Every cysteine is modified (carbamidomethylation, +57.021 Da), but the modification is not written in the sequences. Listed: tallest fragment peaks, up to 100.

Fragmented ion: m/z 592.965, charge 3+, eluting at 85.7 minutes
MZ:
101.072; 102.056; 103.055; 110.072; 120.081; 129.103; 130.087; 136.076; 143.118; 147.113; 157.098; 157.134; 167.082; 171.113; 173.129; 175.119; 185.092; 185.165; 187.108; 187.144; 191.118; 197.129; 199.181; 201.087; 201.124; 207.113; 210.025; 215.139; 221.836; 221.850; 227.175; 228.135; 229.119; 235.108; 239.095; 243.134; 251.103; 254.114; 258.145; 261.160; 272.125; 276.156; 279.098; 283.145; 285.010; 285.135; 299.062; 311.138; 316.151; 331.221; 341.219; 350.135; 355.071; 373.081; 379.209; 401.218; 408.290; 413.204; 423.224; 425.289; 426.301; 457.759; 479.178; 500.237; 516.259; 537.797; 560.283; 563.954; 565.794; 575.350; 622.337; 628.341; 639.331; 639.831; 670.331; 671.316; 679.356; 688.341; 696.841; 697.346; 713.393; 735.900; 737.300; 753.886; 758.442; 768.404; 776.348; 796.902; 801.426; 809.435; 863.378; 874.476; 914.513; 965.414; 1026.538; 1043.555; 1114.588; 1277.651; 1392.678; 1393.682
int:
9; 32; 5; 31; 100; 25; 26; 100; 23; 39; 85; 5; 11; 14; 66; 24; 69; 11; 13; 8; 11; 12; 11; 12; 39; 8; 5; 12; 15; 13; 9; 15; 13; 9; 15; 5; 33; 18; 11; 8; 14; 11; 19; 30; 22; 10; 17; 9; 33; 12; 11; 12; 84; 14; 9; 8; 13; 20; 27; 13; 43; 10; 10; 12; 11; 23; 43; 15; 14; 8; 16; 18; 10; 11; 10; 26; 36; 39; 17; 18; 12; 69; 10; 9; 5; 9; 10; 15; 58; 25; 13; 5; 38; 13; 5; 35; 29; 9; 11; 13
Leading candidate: SPSIDYAELLQHFEK
Confidence in the match: secure
PTMs: none
Chemical formula: C81H121N19O26
Intensity explained: 64%
Bonds covered: 14 of 14
Residues whose order the peaks leave open: none
Annotated peaks: 136.076 immonium Y, 120.081 immonium F, 157.098 a2, 185.092 b2, 173.129 internal-SI-CO, 801.426 y6, 560.283 y4, 201.124 internal-SI, 147.113 y1, 688.341 y5, 914.513 y7, 1043.555 y8, 316.151 internal-SID, 251.103 internal-DY-CO, 102.056 immonium E, 110.072 immonium H, 1114.588 y9, 423.224 y3, 130.087 y1-NH3, 671.316 y5-NH3, 129.103 y1-H2O, 413.204 internal-PSID, 279.098 internal-DY, 254.114 b3-H2O, 697.346 y11(2+) iso1, 696.841 y11(2+), 796.902 y13(2+), 563.954 y14(3+), 272.125 b3, 1393.682 y11 iso1, 863.378 b8, 229.119 internal-ID, 201.087 internal-AE, 215.139 internal-EL-CO, 500.237 b5, 350.135 internal-DYA, 199.181 internal-LL-CO, 639.831 y10(2+) iso1, 258.145 y2-H2O, 1392.678 y11, 276.156 y2, 167.082 b2-H2O, 457.759 y7(2+), 670.331 y5-H2O, 479.178 internal-DYAE, 285.135 internal-HF, 639.331 y10(2+), 101.072 immonium Q, 235.108 internal-YA, 1277.651 y10, 379.209 internal-LQH, 227.175 internal-LL, 207.113 internal-YA-CO, 401.218 y6(2+), 243.134 internal-EL

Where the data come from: The biological material was derived from Homo sapiens. The sample: material: kidney tissue; method: LC-MS/MS, Q Exactive HF. How were the ions fragmented? By HCD.